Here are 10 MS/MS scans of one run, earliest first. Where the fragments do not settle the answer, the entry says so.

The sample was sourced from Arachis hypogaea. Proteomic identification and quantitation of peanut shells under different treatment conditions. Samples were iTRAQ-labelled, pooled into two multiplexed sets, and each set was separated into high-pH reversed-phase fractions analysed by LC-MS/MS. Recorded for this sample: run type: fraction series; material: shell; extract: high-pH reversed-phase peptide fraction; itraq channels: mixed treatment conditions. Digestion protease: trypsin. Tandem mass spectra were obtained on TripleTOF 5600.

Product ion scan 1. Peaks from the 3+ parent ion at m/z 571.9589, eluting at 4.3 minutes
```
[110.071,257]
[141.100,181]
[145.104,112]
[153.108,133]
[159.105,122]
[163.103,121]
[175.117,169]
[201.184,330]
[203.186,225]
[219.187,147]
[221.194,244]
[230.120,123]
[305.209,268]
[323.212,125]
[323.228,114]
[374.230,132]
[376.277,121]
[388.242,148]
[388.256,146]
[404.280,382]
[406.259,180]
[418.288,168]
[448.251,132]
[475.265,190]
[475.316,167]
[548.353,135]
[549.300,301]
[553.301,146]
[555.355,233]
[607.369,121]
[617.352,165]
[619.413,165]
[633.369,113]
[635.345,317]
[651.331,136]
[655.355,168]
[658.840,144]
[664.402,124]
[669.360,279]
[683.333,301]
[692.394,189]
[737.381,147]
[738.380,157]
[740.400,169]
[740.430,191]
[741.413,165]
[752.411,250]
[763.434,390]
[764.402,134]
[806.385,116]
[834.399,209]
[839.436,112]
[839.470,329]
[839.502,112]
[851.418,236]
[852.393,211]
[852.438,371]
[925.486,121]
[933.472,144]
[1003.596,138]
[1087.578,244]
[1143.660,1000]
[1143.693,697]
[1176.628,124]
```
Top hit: (+304.21)-TTQQVNSTTVSSR isolated at M+1 (prob. 0.55) or (+304.21)-TTQQVN(+0.98)STTVSSR (prob. 0.15) or (+304.21)-TTQQ(+0.98)VNSTTVSSR (prob. 0.15)
Fragment matches (top candidate): 175.117 -> y1, 406.259 -> b1, 448.251 -> y4, 549.300 -> y5, 607.369 -> a3, 617.352 -> b3-H2O, 737.381 -> y7, 738.380 -> y7 isotope, 763.434 -> b4, 834.399 -> y8-NH3, 851.418 -> y8, 933.472 -> y9-NH3

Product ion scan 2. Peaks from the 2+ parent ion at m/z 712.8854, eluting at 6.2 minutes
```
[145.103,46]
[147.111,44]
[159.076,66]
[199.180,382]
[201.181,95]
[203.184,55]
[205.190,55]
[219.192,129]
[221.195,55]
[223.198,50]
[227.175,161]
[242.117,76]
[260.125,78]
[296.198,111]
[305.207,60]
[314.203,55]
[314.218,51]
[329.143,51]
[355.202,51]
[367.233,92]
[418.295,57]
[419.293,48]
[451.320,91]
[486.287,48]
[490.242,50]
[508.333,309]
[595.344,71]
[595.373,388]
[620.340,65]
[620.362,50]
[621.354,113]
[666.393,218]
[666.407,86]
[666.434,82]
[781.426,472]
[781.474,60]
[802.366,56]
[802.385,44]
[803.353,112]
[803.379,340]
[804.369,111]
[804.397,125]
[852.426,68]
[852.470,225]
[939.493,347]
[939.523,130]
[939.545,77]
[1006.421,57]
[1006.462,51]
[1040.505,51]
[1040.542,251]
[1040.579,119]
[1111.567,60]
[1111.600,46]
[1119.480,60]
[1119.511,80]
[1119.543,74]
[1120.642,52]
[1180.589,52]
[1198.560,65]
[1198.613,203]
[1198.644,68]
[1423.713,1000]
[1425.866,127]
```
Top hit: LISATSADASGK(+304.21) (prob. 0.99)
Fragment matches: 159.076 -> internal-SA, 199.180 -> a2, 227.175 -> b2, 296.198 -> b3-H2O, 314.203 -> b3, 367.233 -> b4-H2O, 451.320 -> y1, 486.287 -> b5, 508.333 -> y2, 595.373 -> y3, 666.407 -> y4, 781.426 -> y5, 852.470 -> y6, 939.493 -> y7, 1040.542 -> y8, 1111.600 -> y9, 1180.589 -> y10-H2O, 1198.613 -> y10

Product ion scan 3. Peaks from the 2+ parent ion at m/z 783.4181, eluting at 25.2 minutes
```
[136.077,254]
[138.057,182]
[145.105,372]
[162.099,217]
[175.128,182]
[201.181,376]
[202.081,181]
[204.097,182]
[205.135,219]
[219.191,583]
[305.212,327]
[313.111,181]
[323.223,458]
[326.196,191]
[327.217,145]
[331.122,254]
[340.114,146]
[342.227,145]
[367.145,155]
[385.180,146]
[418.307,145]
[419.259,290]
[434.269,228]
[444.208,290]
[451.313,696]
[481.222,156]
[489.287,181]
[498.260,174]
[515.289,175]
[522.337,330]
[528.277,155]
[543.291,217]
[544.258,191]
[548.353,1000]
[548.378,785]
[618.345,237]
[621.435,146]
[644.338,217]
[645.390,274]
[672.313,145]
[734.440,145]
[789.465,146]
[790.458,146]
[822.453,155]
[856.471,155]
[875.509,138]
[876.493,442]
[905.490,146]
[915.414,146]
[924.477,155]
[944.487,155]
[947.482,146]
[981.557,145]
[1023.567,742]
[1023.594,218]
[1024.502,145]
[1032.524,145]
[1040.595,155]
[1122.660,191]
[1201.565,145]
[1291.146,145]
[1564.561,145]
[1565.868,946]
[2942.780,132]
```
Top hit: SGGELVFGGVDPK(+304.21) (prob. 0.99)
Fragment matches: 202.081 -> b3, 305.212 -> tag ion, 313.111 -> b4-H2O, 331.122 -> b4, 444.208 -> b5, 451.313 -> y1, 548.378 -> y2, 645.390 -> y3-H2O, 876.493 -> y6, 1023.567 -> y7, 1122.660 -> y8

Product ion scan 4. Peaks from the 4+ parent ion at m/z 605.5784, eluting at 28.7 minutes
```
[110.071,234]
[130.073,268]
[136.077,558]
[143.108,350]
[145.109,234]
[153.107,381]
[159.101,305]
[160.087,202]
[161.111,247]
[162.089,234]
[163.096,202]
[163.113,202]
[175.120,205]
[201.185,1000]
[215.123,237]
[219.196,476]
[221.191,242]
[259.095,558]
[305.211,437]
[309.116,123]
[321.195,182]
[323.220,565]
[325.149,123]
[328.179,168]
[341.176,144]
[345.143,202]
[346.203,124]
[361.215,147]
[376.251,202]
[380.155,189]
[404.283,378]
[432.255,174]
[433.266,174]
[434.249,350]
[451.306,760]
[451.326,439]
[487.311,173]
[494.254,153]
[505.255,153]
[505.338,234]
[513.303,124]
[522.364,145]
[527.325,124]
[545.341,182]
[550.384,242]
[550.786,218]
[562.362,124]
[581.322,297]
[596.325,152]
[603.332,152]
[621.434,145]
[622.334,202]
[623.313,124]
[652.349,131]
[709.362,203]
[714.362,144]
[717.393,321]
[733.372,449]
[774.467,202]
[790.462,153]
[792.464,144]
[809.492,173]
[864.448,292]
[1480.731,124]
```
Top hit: (+304.21)-AASSK(+304.21)PSSMVFGDLAVSR isolated at M+1 (prob. 0.90)
Fragment matches: 175.120 -> y1, 305.211 -> tag ion, 361.215 -> y3, 376.251 -> b1, 432.255 -> y4, 527.325 -> b5++, 545.341 -> y5, 603.332 -> b4-H2O, 717.393 -> y7, 864.448 -> y8

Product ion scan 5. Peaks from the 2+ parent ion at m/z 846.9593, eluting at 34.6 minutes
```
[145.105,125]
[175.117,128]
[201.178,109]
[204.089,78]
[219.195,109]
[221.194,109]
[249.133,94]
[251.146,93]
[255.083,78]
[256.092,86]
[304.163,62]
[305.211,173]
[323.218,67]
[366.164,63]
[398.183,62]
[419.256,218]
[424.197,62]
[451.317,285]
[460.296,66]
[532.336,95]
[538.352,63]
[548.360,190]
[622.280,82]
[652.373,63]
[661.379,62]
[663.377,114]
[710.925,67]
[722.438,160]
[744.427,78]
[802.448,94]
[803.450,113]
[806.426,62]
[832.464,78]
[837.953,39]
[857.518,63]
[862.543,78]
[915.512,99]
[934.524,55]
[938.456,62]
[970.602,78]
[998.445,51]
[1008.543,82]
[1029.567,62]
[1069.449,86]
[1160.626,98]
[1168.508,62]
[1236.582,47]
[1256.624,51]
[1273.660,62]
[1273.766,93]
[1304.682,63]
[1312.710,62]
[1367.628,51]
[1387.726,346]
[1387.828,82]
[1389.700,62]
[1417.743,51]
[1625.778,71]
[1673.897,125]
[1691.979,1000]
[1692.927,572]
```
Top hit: (+304.21)-NLMNIGGVEAITR isolated at M+1 (prob. 0.85) or (+304.21)-NLMN(+0.98)IGGVEAITR (prob. 0.05)
The extra dalton could be deamidation or an isotope peak.
Fragment matches (top candidate): 175.117 -> y1, 305.211 -> tag ion, 419.256 -> b1, 460.296 -> y4, 532.336 -> b2, 663.377 -> b3, 802.448 -> y8, 803.450 -> y8 isotope, 837.953 -> precursor-NH3++, 915.512 -> y9, 1029.567 -> y10, 1160.626 -> y11

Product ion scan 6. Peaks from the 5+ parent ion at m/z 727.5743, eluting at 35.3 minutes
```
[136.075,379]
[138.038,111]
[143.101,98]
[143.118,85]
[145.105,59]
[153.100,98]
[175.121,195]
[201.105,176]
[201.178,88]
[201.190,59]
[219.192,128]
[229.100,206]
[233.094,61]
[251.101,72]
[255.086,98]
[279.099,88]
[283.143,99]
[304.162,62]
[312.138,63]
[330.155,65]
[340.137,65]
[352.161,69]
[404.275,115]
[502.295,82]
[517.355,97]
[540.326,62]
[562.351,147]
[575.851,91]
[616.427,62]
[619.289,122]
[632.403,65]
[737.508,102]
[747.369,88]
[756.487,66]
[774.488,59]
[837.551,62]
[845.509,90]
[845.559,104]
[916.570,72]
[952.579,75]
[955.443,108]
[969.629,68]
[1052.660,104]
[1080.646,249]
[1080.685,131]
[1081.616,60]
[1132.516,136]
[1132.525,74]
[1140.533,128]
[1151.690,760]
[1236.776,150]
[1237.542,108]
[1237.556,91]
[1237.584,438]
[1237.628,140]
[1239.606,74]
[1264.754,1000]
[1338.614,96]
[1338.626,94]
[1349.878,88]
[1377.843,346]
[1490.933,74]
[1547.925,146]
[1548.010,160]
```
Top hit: (+304.21)-K(+304.21)TNQALIIGIYDELM(+15.99)TPGQC(+57.02)NMIVER isolated at M+2 (prob. 0.30) or (+304.21)-K(+304.21)TNQALIIGIYDELMTPGQC(+57.02)NM(+15.99)IVER isolated at M+2 (prob. 0.25) or (+304.21)-K(+304.21)TNQALIIGIYDELM(+15.99)TPGQC(+57.02)N(+0.98)MIVER isolated at M+1 (prob. 0.15) or (+304.21)-K(+304.21)TNQALIIGIYDELM(+15.99)TPGQ(+0.98)C(+57.02)NMIVER isolated at M+1 (prob. 0.05)
Fragment matches (top candidate): 136.075 -> Imm-Y, 175.121 -> y1, 304.162 -> y2, 737.508 -> b1, 774.488 -> b9++, 952.579 -> b3, 1052.660 -> a4, 1080.646 -> b4, 1151.690 -> b5, 1236.776 -> a6, 1264.754 -> b6, 1377.843 -> b7, 1490.933 -> b8

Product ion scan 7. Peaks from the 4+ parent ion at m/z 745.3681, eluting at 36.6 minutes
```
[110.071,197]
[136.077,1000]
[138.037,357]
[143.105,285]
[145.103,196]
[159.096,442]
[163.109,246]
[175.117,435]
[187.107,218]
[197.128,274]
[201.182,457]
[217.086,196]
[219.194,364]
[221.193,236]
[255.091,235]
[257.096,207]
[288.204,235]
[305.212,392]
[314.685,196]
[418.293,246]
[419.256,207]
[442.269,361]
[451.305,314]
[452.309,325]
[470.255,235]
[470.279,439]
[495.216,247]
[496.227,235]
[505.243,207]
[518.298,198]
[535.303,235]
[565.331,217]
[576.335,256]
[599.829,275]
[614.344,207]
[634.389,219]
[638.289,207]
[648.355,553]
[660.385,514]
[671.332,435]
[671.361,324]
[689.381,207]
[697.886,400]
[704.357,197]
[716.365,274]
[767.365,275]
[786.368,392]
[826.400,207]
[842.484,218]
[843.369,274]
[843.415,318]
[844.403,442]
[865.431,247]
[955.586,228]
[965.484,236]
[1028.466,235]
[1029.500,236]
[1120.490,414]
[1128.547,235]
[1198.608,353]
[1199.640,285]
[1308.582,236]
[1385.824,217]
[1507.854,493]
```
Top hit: (+304.21)-HWITLNEPVLYSTGGYGN(+0.98)GGSPPTR (prob. 0.80)
Fragment matches: 110.071 -> Imm-H, 136.077 -> Imm-Y, 175.117 -> y1, 305.212 -> tag ion, 314.685 -> b2++, 442.269 -> b1, 470.279 -> y4, 495.216 -> y10-NH3++, 535.303 -> b6++, 599.829 -> b7++, 648.355 -> b8++, 689.381 -> b9-NH3++, 697.886 -> b9++, 786.368 -> y8, 842.484 -> b4, 1120.490 -> y12, 1308.582 -> y14, 1507.854 -> b10

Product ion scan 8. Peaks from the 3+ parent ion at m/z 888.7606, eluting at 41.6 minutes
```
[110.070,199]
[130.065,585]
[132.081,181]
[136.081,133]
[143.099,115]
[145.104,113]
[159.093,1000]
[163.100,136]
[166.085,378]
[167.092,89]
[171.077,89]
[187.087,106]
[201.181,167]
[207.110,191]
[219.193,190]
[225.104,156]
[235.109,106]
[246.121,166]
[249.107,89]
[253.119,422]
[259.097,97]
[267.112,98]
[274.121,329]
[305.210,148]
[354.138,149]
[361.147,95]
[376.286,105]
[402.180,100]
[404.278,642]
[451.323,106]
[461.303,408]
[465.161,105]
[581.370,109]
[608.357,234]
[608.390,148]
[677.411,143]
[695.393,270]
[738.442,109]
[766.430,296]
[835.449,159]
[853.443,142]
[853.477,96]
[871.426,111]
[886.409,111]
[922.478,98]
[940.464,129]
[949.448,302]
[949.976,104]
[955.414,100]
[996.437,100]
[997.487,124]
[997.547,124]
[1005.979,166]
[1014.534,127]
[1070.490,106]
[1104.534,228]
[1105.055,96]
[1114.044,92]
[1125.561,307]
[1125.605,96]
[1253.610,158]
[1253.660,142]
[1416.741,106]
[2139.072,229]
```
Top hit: (+304.21)-VGFSASSGQQYQSHELQSWSF (prob. 0.99)
Protein's organism: Arachis hypogaea
Fragment matches: 110.070 -> Imm-H, 159.093 -> Imm-W, 166.085 -> y1, 235.109 -> y2-H2O, 253.119 -> y2, 305.210 -> tag ion, 354.138 -> internal-SHE, 361.147 -> internal-SWS, 376.286 -> a1, 404.278 -> b1, 461.303 -> b2, 695.393 -> b4, 738.442 -> a5, 766.430 -> b5, 835.449 -> b6-H2O, 853.477 -> b6, 922.478 -> b7-H2O, 940.464 -> b15-H2O++, 949.448 -> b15++, 997.487 -> b16-NH3++, 1005.979 -> b16++, 1104.534 -> b18-H2O++, 1125.605 -> b9, 1253.660 -> b10, 2139.072 -> b17

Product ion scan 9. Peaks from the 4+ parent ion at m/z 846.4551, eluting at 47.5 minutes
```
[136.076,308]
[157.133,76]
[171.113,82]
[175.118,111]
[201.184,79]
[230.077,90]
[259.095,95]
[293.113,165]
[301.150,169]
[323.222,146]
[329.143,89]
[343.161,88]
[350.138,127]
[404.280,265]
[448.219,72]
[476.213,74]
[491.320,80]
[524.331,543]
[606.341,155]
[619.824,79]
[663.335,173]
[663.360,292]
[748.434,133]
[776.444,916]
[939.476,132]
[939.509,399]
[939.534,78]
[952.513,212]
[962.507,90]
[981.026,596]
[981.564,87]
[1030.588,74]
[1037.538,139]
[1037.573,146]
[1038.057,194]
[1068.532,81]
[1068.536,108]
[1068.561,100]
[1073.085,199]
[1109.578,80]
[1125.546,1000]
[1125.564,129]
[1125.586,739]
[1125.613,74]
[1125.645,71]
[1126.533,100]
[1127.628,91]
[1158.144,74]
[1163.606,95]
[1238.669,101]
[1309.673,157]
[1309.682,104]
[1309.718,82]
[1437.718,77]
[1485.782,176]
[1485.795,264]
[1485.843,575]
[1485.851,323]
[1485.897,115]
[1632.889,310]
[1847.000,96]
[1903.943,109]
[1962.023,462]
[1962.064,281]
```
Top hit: not identified

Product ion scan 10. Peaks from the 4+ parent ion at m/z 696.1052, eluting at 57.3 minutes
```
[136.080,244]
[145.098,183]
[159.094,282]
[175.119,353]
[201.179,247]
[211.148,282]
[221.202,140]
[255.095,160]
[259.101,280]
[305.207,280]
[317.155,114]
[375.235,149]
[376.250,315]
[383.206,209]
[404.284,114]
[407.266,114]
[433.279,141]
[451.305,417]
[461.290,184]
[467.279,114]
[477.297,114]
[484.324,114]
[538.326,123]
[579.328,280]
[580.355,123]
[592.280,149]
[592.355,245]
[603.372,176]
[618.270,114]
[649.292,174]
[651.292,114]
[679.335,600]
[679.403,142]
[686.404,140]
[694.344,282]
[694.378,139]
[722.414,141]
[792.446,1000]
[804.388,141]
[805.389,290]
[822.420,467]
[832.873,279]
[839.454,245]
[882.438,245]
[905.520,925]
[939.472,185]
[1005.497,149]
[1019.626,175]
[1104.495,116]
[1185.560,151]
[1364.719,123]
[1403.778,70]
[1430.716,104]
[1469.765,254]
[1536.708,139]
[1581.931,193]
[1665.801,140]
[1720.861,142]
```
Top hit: (+304.21)-ATSDLLLVQSDLYTLQDGFVTR plus a sodium ion in place of a proton (+21.982 Da), site not determined (prob. 0.90)
Fragment matches: 175.119 -> y1, 375.235 -> y3, 376.250 -> b1, 477.297 -> b2, 579.328 -> y5, 694.344 -> y6, 792.446 -> b5, 804.388 -> y7-H2O, 805.389 -> y7-NH3, 822.420 -> y7, 882.438 -> y15++, 905.520 -> b6, 1469.765 -> b11, 1536.708 -> y13